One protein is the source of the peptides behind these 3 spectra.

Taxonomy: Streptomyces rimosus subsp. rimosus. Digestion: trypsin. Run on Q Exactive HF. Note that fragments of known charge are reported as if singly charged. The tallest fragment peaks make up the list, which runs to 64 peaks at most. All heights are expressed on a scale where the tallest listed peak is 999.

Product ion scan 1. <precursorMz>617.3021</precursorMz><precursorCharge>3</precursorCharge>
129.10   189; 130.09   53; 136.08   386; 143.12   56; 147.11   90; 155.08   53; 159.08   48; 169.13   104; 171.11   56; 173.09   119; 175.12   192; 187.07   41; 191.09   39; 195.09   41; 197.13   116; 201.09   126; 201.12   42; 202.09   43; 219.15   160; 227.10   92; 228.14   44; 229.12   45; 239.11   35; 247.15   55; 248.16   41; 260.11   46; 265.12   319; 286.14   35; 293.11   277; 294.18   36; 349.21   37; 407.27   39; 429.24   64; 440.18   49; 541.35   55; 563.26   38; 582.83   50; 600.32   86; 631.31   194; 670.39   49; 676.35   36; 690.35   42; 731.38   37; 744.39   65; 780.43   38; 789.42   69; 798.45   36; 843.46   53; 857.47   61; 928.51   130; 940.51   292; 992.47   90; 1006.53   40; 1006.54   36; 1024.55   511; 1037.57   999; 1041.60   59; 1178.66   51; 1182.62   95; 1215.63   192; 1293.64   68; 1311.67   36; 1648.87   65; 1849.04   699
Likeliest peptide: YEFVEGTPEQHALTTK
How sure: 0.99
Identified fragments: 147.11 -> y1, 248.16 -> y2, 349.21 -> y3, 670.39 -> y6, 798.45 -> y7, 1024.55 -> y9, 1182.62 -> y11, 1311.67 -> y12, 293.11 -> b2, 440.18 -> b3, 129.10 -> y1-H2O, 130.09 -> y1-NH3, 1006.53 -> y9-H2O, 1293.64 -> y12-H2O, 265.12 -> a2, 286.14 -> int VEG, 563.26 -> int PEQHA, 136.08 -> immonium Y

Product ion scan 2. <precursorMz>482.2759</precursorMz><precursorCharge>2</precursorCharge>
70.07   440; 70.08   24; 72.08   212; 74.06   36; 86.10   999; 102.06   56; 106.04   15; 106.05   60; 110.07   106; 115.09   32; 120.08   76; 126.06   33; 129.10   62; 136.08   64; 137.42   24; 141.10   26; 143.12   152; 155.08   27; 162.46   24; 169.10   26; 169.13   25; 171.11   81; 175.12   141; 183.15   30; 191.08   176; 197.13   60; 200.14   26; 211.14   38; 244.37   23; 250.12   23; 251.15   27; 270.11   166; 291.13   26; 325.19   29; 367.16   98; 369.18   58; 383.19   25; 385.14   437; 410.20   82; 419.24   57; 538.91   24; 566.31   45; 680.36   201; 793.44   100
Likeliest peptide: GLINFLMR
How sure: 0.98
Identified fragments: 175.12 -> y1, 419.24 -> y3, 566.31 -> y4, 680.36 -> y5, 793.44 -> y6, 171.11 -> b2, 143.12 -> a2, 86.10 -> immonium L/I, 120.08 -> immonium F

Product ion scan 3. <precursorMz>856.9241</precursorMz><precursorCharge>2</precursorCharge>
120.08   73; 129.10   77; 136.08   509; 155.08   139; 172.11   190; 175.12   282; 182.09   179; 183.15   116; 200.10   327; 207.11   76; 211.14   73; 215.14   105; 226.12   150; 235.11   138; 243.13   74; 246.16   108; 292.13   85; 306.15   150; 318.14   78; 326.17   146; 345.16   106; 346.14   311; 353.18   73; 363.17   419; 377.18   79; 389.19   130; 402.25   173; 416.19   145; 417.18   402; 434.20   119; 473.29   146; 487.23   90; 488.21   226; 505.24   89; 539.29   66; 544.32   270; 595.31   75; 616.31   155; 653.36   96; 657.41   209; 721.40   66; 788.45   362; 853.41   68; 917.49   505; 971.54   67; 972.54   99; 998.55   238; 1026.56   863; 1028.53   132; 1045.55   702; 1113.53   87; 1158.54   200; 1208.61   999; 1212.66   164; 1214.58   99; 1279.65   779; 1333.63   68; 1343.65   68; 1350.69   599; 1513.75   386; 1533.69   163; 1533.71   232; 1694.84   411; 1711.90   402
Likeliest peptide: QAYAAYQEMLAAGVAR
How sure: 0.99
Identified fragments: 175.12 -> y1, 246.16 -> y2, 402.25 -> y4, 473.29 -> y5, 544.32 -> y6, 657.41 -> y7, 788.45 -> y8, 917.49 -> y9, 1045.55 -> y10, 1208.61 -> y11, 1279.65 -> y12, 1350.69 -> y13, 1513.75 -> y14, 200.10 -> b2, 363.17 -> b3, 434.20 -> b4, 505.24 -> b5, 1028.53 -> y10-NH3, 182.09 -> b2-H2O, 345.16 -> b3-H2O, 346.14 -> b3-NH3, 416.19 -> b4-H2O, 417.18 -> b4-NH3, 487.23 -> b5-H2O, 488.21 -> b5-NH3, 172.11 -> a2, 207.11 -> int AY-CO, 235.11 -> int AY, 292.13 -> int YQ, 306.15 -> int AYA, 377.18 -> int AYAA, 136.08 -> immonium Y

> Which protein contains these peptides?
Flavin-dependent thymidylate synthase (thyX, A0ABY3YYY9).

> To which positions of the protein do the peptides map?
GLINFLMR (81-88), YEFVEGTPEQHALTTK (155-170), QAYAAYQEMLAAGVAR (178-193).

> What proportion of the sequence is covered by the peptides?
Together they cover 40 out of 270 residues (15%).